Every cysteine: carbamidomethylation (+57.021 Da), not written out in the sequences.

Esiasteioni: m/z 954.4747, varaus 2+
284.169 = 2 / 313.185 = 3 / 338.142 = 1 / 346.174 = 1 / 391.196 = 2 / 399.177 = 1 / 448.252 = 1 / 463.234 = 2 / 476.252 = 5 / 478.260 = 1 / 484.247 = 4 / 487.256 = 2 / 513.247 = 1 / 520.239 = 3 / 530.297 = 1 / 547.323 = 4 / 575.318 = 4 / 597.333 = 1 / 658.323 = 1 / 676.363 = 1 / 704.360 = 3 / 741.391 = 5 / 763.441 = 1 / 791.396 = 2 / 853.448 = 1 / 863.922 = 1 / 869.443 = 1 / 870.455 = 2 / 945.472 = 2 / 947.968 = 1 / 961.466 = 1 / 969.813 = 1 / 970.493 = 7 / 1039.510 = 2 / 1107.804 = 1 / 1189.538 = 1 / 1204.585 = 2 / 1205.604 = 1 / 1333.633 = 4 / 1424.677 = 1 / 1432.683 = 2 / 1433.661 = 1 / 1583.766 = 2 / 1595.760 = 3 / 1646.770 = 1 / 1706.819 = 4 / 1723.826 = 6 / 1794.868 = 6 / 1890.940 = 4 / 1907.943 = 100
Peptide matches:
1. LAQYVESFTQGSIEAHK	99%
Modified residues: none
Theoretical neutral mass: 1906.9425 Da
Explained intensity: 84%
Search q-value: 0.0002
Neutral mass: 1906.935 Da
Termini: one end was not made by the enzyme
Order not shown by the fragments: G11-S12, E14-A15, H16-K17
What each peak is: y2 284.169, y4 484.247, y5 597.333, y7 741.391, y8 869.443, y9 970.493, y11 1204.585, y12 1333.633, y13 1432.683, y14 1595.760, y15 1723.826, y16 1794.868, b3 313.185, b4 476.252, b5 575.318, b6 704.360, b7 791.396, b9 1039.510, y12-H2O^2 658.323, y15-NH3 1706.819, a4 448.252, a5 547.323, a6 676.363, parent-H2O^2 945.472, parent 1907.943, internal-QYV 391.196, internal-QYVE 520.239

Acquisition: The sample is from Mus musculus. The sample: treatment: proximity-dependent biotinylation of Lima1 interactors; extract: anti-biotin antibody enrichment of biotinylated peptides. Protease used: trypsin. The data come from timsTOF Pro. These are deconvoluted peaks, so an ion of higher charge, the precursor included, can appear at its 1+ m/z.